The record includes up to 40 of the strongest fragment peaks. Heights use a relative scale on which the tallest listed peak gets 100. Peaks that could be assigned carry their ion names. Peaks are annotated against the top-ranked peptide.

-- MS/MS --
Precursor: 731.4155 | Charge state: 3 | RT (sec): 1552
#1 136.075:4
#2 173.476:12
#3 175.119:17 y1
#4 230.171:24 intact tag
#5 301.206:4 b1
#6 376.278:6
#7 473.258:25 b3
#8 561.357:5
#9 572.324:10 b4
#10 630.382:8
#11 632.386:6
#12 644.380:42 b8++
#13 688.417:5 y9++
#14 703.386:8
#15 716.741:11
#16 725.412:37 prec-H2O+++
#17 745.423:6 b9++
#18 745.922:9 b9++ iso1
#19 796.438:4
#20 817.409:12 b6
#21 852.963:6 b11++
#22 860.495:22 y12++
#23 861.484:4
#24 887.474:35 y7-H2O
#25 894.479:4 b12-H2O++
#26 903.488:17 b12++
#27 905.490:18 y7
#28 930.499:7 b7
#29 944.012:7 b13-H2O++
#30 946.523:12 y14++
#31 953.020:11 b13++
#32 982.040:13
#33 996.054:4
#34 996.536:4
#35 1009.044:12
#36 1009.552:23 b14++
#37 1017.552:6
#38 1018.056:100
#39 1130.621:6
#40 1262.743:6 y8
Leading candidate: (tmt)-AGDVMNIK(tmt)W(ox)TNTVLR (confidence 99%)
Modified residues: a TMT 6/10/11-plex tag on the N-terminus, a TMT 6/10/11-plex tag on K8 and oxidation on W9
Formula: C91[13C]8H164N24[15N]2O27S
Calculated mass: 2191.2189 Da
Precursor mass error: +2.6 ppm
Share of listed intensity explained: 63%

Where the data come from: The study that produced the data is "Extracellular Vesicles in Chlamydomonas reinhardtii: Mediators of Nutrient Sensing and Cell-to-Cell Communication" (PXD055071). The sample was sourced from Chlamydomonas reinhardtii. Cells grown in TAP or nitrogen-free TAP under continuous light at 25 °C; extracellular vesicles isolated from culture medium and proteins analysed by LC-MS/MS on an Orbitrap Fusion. Sample details: material: extracellular vesicles from culture medium. For digestion, trypsin was used. Acquired on Orbitrap Fusion with HCD.